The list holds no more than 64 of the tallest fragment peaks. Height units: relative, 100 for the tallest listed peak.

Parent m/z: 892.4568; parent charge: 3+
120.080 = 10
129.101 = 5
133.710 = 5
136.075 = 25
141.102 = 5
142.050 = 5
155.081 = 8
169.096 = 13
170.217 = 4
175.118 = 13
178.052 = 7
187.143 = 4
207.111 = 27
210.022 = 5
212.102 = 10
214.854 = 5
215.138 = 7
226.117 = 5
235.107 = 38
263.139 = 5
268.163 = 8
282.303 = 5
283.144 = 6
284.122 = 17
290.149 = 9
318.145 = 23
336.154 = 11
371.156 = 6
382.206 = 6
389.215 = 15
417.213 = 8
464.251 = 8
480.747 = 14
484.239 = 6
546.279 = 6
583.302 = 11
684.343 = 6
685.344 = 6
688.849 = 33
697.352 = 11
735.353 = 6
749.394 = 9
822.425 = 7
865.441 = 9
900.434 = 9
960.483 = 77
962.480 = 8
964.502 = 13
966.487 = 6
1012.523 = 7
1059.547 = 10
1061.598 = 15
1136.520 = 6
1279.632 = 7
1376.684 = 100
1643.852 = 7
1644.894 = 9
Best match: AYTPADSIVNPAVPGYVPNPAYKDR, 0.90
Mods: none; Calculated monoisotopic mass: 2674.3391 Da; Mass error: +3.5 ppm; Intensity explained: 72%; Bond coverage: 10 of 24; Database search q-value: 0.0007; Stretches of unproven order: A1-Y2, P4-N10, P11-V13, G15-Y16, P18-N19, P20-K23
Peaks accounted for: 175.118 y1, 290.149 y2, 749.394 y6, 960.483 y8, 480.747 y8++, 1059.547 y9, 1279.632 y11, 1376.684 y12, 688.849 y12++, 1643.852 y15, 822.425 y15++, 235.107 b2, 336.154 b3, 318.145 b3-H2O, 900.434 b9-H2O, 207.111 a2, 141.102 int PA-CO, 155.081 int PG, 169.096 int PA, 212.102 int NP, 263.139 int YV, 268.163 int PAV, 284.122 int PAD, 371.156 int PADS, 382.206 int VNPA, 417.213 int VPGY, 484.239 int PADSI, 583.302 int PADSIV, 136.075 imm Y

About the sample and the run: Conditions of this sample: material: tomb wall material. Protease: trypsin. MS/MS acquired on Orbitrap Exploris 480.